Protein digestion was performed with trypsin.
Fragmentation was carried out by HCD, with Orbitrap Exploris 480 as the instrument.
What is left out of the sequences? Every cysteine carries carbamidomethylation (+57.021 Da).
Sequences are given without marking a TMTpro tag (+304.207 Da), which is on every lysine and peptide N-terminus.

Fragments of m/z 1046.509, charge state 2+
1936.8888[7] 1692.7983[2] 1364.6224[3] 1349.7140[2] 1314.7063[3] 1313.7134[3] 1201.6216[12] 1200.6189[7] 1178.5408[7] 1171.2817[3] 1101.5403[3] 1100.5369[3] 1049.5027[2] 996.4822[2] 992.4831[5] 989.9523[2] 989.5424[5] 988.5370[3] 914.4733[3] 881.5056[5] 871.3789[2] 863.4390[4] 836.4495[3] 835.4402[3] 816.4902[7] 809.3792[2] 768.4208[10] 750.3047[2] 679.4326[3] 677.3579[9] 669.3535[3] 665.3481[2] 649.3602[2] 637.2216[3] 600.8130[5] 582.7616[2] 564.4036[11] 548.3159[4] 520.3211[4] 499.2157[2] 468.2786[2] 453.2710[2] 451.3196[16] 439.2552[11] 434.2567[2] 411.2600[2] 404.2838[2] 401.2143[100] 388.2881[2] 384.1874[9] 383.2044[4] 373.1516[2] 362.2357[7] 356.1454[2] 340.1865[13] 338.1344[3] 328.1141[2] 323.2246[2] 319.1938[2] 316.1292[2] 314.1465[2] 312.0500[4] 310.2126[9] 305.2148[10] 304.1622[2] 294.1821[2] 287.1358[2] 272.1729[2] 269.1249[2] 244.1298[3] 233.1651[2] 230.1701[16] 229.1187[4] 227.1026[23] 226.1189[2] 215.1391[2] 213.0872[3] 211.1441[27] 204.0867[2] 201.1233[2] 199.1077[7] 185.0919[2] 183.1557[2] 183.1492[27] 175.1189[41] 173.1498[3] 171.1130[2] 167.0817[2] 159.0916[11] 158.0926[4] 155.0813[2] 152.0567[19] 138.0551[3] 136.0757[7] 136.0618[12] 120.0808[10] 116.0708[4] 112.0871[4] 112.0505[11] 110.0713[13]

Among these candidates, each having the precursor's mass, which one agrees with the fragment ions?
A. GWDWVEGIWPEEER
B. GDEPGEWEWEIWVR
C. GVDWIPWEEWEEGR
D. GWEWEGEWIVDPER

GWEWEGEWIVDPER, option D.

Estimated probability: 0.99
Labelled peaks:
112.0871 → imm. R-NH3
158.0926 → y_1-NH3
159.0916 → imm. W
175.1189 → y_1
287.1358 → y_2-NH3
304.1622 → y_2
305.2148 → tag ion
362.2357 → b_1
373.1516 → int WEG
383.2044 → y_3-H2O
384.1874 → y_3-NH3
401.2143 → y_3
499.2157 → y_4-NH3
520.3211 → a_2
548.3159 → b_2
649.3602 → a_3
677.3579 → b_3
835.4402 → a_4
863.4390 → b_4
914.4733 → y_7
992.4831 → b_5
1049.5027 → b_6
1100.5369 → y_9
1101.5403 → y_9 M+1
1178.5408 → b_7
1364.6224 → b_8